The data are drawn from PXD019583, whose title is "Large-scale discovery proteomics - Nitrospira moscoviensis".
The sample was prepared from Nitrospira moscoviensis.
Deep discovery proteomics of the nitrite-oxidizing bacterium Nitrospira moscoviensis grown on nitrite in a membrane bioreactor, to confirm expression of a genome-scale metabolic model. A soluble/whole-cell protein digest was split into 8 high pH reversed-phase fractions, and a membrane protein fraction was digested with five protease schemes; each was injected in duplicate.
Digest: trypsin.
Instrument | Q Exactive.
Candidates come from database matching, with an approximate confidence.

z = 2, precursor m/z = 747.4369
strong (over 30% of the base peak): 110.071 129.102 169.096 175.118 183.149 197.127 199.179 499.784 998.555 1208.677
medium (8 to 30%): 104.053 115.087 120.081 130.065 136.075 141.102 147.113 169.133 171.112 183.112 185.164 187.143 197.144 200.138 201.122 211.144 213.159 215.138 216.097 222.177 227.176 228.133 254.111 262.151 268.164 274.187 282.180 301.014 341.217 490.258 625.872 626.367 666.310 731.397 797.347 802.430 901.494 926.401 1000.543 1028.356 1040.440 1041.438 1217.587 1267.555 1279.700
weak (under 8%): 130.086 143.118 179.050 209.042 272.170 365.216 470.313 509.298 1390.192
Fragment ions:
998.555: y(9)
197.127: b(2)-18
499.784: y(9)^2
175.118: y(1)
1208.677: y(11)
268.164: b(3)-18
802.430: y(7)
262.151: y(2)
901.494: y(8)
215.138: b(2)
187.143: a(2)
282.180: internal-APL
731.397: y(6)
490.258: y(4)
365.216: b(4)-18
Putative IDs:
* ITAPLPVAQLVESR: very high
Mass error: -1.4 ppm; Explained intensity: 38%; Bond coverage: 9 of 13; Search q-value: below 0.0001; Organism: Nitrospira moscoviensis
Probably co-isolated: LLNLNEMGFTGER/2 at m/z 747.37, with b(3) 341.217, y(6) 666.310, y(8) 926.401, y(9) 1040.440, y(11) 1267.555